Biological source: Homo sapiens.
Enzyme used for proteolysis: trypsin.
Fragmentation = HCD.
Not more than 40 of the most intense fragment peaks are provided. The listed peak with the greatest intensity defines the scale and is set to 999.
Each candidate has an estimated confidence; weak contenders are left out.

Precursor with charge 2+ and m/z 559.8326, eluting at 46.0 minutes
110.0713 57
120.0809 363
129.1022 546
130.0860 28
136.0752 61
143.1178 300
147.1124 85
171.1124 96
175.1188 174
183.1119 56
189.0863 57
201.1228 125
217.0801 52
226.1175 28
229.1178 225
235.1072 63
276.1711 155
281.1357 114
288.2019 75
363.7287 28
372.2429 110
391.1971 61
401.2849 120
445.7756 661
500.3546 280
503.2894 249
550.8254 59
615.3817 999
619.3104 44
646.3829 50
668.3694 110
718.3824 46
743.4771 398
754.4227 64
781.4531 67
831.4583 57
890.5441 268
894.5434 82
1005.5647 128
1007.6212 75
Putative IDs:
#1 LDFKDVLLR (99%)
PTMs: none; Error: +1.0 ppm; Explained intensity: 70%; Bonds covered: 8 of 8
Peak identities:
* 120.0809 = Imm-F
* 175.1188 = y1
* 201.1228 = a2
* 229.1178 = b2
* 276.1711 = int FK
* 288.2019 = y2
* 363.7287 = y6-NH3^2
* 372.2429 = y6^2
* 391.1971 = int DFK
* 401.2849 = y3
* 445.7756 = y7^2
* 500.3546 = y4
* 503.2894 = y8^2
* 550.8254 = precursor-H2O^2
* 615.3817 = y5
* 619.3104 = b5
* 718.3824 = b6
* 743.4771 = y6
* 831.4583 = b7
* 890.5441 = y7
* 1005.5647 = y8